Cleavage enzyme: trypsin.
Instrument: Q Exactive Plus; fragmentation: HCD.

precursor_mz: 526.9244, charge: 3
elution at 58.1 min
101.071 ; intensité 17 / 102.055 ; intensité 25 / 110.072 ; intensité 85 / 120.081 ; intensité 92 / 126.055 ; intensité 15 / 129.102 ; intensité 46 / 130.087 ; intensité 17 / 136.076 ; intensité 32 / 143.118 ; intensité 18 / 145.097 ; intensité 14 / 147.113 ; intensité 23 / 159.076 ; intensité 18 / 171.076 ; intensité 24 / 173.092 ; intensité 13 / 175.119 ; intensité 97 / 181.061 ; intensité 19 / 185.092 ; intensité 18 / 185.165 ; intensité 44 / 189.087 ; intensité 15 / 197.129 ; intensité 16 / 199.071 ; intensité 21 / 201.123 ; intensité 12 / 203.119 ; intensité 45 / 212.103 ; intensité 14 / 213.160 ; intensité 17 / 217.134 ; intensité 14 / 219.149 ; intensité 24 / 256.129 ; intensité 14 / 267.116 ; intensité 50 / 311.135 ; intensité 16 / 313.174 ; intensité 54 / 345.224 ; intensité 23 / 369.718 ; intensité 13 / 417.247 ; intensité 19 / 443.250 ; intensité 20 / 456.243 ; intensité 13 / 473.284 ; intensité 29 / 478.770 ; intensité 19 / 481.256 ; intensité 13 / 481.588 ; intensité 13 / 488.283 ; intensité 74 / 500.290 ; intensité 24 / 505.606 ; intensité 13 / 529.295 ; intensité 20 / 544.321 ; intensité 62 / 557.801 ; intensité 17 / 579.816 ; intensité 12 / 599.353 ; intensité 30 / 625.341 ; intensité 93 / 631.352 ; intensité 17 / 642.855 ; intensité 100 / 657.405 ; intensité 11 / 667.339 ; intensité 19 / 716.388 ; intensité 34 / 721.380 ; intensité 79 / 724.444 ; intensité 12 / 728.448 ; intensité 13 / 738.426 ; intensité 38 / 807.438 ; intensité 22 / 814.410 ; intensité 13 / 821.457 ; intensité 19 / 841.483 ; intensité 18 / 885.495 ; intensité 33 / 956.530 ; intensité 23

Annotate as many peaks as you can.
{"y(1)+ +R": 175.12, "y(3)+ +LE": 417.25, "y(4)+ +A": 488.28, "y(5)+ +H": 625.34, "y(5)++": 313.17, "y(6)+ +I": 738.43, "y(6)++": 369.72, "y(7)+ +F": 885.50, "y(7)++": 443.25, "y(8)+ +A": 956.53, "y(8)++": 478.77, "y(9)++ +T": 529.30, "y(10)++ +T": 579.82, "b(2)-H2O+": 199.07, "a(1)+": 102.06, "a(2)+": 189.09, "H immonium": 110.07, "F immonium": 120.08}

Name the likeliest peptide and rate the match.
1. ESGM(ox)TTAFIHALER (very strong)
Likely also present: M(ox)FGIDRDAIAQAVR (3+), giving y(3)+ 345.22, y(4)+ 473.28, y(5)+ 544.32, y(6)+ 657.41